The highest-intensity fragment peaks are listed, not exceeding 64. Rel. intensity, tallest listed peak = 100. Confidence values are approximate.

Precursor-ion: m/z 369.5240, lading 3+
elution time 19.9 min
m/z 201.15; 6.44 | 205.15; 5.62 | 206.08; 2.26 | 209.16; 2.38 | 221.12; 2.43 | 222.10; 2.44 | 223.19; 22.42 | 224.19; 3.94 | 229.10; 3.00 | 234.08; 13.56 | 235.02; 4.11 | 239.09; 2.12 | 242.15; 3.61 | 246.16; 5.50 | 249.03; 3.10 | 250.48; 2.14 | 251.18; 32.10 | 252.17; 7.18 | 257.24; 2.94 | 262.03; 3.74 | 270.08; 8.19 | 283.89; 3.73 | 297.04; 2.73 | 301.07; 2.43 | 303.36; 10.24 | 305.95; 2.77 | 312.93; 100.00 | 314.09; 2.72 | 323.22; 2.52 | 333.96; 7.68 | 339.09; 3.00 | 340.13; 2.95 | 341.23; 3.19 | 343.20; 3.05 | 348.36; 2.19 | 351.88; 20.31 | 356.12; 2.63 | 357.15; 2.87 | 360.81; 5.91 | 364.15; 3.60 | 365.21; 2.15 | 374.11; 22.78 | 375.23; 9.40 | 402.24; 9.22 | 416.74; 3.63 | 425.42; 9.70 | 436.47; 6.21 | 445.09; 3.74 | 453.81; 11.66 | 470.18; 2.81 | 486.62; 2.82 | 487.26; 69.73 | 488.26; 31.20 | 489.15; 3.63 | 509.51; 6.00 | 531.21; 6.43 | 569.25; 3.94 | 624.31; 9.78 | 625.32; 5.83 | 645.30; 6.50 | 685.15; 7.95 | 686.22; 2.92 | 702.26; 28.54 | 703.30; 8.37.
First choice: AEGFGNEVKR
ID confidence: 99%
Runners-up: none
Monoisotopic mass: 1105.5516 Da | Mass error: -1.3 ppm | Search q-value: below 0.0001 | Protein's organism: Bacillus subtilis | Order taken from the database: A1-E2, K9-R10
Peaks accounted for: {"702.26": "y(6)", "351.88": "y(6)^2", "453.81": "y(8)^2", "303.36": "y(2)", "425.42": "y(7)^2", "402.24": "y(3)", "703.30": "y(6) M+1", "645.30": "y(5)", "201.15": "b(2)", "531.21": "y(4)"}

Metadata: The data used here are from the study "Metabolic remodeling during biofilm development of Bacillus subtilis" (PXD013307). The sample analysed here came from Bacillus subtilis subsp. subtilis NCIB 3610 = ATCC 6051 = DSM 10. Experimental condition: strain: NCIB 3610; material: pellicle biofilm cells; time: 28 h. Proteolysis: trypsin. Fragmented by HCD. Fragment masses are of low resolution, good to about 0.5 m/z.